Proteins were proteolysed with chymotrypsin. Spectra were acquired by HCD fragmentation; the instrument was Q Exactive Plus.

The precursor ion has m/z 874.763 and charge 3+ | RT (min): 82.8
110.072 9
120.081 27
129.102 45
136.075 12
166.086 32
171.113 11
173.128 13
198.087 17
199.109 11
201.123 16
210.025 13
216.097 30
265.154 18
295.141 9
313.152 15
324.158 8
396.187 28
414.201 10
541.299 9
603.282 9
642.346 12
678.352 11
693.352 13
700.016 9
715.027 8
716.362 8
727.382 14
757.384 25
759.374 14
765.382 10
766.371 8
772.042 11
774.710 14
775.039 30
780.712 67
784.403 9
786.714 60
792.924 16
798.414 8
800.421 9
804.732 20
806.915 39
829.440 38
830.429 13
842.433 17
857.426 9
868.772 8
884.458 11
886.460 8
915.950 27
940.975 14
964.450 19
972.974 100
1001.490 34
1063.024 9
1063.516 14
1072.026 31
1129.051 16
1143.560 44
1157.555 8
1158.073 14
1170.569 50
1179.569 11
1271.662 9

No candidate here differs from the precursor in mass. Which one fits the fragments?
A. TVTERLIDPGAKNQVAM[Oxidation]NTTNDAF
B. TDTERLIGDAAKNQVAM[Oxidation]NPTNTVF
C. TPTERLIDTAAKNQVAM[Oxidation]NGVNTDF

B
How many b and y ions match? 2 for A, 18 for B and 2 for C.

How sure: high, 99%
Ion assignments: imm F 120.081, y1 166.086, internal IG 171.113, internal TV-CO 173.128, internal TN-H2O 198.087, internal PT 199.109, internal TV 201.123, internal TN 216.097, y2 265.154, internal NPT-H2O 295.141, internal NPT 313.152, internal PTNT 414.201, y6 678.352, b13(2+) 693.352, b6 716.362, b14(2+) 757.384, b15-NH3(2+) 798.414, b15(2+) 806.915, b7 829.440, b16(2+) 842.433, p-H2O(3+) 868.772, b8 886.460, b17(2+) 915.950, b18-NH3(2+) 964.450, b18(2+) 972.974, b9 1001.490, b20-H2O(2+) 1063.024, b20-NH3(2+) 1063.516, b20(2+) 1072.026, b21(2+) 1129.051, b11 1143.560, b22-H2O(2+) 1170.569, b22(2+) 1179.569, b12 1271.662